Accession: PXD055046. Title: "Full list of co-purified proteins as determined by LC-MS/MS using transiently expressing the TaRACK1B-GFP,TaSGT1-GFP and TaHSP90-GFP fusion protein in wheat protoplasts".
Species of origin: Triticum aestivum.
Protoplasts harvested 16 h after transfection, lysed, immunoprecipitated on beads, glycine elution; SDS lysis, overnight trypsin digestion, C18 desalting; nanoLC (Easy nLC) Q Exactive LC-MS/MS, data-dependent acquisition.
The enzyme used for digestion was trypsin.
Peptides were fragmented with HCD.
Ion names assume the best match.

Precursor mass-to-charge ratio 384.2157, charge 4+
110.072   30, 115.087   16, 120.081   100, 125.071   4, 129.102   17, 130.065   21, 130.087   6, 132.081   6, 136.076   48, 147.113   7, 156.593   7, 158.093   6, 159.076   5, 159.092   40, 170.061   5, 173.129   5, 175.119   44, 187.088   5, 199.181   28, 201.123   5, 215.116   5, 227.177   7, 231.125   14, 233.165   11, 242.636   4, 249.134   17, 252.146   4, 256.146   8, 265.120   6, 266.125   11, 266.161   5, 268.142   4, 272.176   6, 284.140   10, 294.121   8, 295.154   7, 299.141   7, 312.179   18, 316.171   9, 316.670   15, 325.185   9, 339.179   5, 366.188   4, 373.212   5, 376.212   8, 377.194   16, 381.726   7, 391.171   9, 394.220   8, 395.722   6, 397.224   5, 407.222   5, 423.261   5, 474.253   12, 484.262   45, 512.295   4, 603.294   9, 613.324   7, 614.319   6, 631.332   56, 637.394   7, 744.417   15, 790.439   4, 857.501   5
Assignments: immonium H 110.072; immonium F 120.081; b2-NH3^2 125.071; y2^2 156.593; y1-NH3 158.093; immonium W 159.092; y1 175.119; internal LI-CO 199.181; internal LI 227.177; y4^2 242.636; b2-NH3 249.134; internal PW-CO 256.146; internal HQ 266.125; b2 266.161; internal PW 284.140; y2-NH3 295.154; y2 312.179; y5^2 316.171; b5^2 339.179; y3-NH3 366.188; b3-H2O 376.212; b3-NH3 377.194; b3 394.220; b6^2 395.722; internal PWL 397.224; y4 484.262; y5-H2O 613.324; y5 631.332; y6 744.417; b6 790.439; y7 857.501
Peptide: KHQPWLIFTAHR
ID confidence: confident, 99%
Modifications: none | Formula: C73H108N22O15 | Error: -1.8 ppm | Cleavages seen: 8 of 11